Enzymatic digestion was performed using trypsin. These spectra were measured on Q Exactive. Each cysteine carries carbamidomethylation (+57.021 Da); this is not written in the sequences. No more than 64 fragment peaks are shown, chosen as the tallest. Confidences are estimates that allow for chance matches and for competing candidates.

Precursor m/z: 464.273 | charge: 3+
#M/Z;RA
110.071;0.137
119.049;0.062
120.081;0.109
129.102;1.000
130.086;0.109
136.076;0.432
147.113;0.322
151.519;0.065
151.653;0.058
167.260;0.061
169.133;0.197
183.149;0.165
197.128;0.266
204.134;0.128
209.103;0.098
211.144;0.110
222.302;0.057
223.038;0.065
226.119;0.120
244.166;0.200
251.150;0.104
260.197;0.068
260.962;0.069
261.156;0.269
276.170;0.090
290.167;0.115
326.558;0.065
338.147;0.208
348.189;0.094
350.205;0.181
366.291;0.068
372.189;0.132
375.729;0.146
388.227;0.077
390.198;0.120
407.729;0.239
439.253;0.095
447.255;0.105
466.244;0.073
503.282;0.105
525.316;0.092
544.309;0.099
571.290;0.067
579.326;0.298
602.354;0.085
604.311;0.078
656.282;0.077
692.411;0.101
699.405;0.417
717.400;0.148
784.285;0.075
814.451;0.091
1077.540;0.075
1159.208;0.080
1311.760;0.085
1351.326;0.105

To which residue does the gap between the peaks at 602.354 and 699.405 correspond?
Gap: 97.051 | Match: proline (P) | Residue mass: 97.053

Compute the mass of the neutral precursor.
Neutral mass: 1389.797 Da; formula: (m/z − 1.00728) × 3.

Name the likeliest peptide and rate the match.
LKEAHLPVIENK
Certainty: 99%

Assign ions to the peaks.
y1+ +K (147.113) | y2+ +N (261.156) | y3+ +E (390.198) | y4+ +I (503.282) | y5+ +V (602.354) | y6+ +P (699.405) | y6++ (350.205) | b5+ (579.326) | b5++ (290.167) | b6+ +L (692.411) | y1-H2O+ (129.102) | y1-NH3+ (130.086) | y3-H2O+ (372.189) | internal EAH (338.147) | internal PVIE (439.253) | internal KEAH (466.244) | imm. H (110.071)

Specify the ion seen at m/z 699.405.
Ion y6+ is the peak at m/z 699.405: the last 6 residues (PVIENK), charge 1+.

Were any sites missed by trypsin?
1, located after K2.